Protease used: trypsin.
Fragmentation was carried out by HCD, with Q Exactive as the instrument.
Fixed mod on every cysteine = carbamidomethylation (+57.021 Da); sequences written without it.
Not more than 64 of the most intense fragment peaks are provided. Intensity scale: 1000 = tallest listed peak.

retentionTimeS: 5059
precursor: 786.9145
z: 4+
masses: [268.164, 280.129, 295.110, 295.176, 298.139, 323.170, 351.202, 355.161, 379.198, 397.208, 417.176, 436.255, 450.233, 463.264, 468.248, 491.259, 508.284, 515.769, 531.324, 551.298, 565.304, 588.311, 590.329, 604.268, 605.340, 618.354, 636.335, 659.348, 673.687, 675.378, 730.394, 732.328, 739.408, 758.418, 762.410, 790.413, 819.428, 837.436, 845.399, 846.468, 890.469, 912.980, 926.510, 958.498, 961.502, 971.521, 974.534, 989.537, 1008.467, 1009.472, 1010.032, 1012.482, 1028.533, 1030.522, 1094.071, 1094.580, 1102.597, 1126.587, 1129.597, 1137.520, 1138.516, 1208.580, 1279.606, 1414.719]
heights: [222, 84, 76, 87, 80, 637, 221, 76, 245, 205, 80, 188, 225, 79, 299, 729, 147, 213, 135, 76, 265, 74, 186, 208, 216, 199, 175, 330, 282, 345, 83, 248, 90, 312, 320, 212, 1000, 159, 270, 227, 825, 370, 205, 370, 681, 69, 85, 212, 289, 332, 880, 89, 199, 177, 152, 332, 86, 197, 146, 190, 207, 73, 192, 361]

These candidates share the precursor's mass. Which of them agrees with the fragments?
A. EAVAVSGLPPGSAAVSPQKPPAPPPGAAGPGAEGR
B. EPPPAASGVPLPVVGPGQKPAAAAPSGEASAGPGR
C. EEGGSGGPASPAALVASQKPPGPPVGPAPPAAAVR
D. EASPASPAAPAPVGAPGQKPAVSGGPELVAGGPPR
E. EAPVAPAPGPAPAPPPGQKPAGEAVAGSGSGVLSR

Option E: EAPVAPAPGPAPAPPPGQKPAGEAVAGSGSGVLSR. b and y ions matched: 0 for A, 0 for B, 0 for C, 1 for D and 23 for E.

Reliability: 99%
Peak labels: 531.324: y5, 618.354: y6 +S, 675.378: y7 +G, 762.410: y8 +S, 819.428: y9 +G, 890.469: y10 +A, 989.537: y11 +V, 659.348: y15²⁺, 1414.719: y16 +P, 912.980: y20²⁺, 961.502: y21²⁺ +P, 1010.032: y22²⁺ +P, 673.687: y22³⁺, 1094.071: y24²⁺ +PA, 1129.597: y25²⁺ +A, 298.139: b3 +EAP, 397.208: b4 +V, 468.248: b5 +A, 565.304: b6 +P, 636.335: b7 +A, 790.413: b9 +PG, 958.498: b11 +PA, 1126.587: b13 +PA, 971.521: y11-H2O, 280.129: b3-H2O, 379.198: b4-H2O, 450.233: b5-H2O, 268.164: internal APV, 323.170: internal PAPG, 355.161: internal PAGE, 436.255: internal PVAPA, 491.259: internal PAPGPA, 508.284: internal PPGQK, 605.340: internal PPPGQK, 1094.580: y24²⁺ isotope